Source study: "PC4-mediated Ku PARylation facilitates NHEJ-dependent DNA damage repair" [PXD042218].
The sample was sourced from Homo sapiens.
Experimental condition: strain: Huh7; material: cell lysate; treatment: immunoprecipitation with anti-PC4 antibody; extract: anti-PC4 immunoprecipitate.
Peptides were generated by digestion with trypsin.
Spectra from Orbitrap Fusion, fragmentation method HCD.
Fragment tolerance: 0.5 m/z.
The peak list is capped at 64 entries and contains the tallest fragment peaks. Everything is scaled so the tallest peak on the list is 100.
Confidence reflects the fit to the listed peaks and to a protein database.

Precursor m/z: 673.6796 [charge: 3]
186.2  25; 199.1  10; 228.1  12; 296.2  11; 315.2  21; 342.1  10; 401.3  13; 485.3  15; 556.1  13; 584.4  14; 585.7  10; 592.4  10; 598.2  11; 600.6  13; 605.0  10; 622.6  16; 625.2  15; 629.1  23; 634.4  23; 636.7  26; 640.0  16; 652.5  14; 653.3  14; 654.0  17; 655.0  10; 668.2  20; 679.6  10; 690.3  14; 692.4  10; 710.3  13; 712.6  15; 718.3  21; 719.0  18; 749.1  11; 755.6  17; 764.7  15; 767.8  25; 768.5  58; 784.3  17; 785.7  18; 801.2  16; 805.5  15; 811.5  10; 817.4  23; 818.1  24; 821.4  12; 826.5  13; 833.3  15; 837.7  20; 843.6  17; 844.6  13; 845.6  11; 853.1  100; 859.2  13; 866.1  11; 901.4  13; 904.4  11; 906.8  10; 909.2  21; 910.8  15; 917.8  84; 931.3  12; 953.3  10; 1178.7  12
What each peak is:
mz,ion
186.2,b2
315.2,b3
485.3,b5
584.4,b6
718.3,y11++
749.1,b13++
767.8,y12++
817.4,y13++
853.1,y14++
917.8,y15++
1178.7,y9
ID: GKEAVVQEPERSWFQTK
Probability correct: 99%
Error: -2.6 ppm
Explained intensity: 30%
Bonds covered: 7 of 16
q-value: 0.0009
From protein: Probable ATP-dependent RNA helicase DDX27 (DDX27, Q96GQ7)
Location: 609-625
Taxon: Homo sapiens
Neutral mass: 2018.017 Da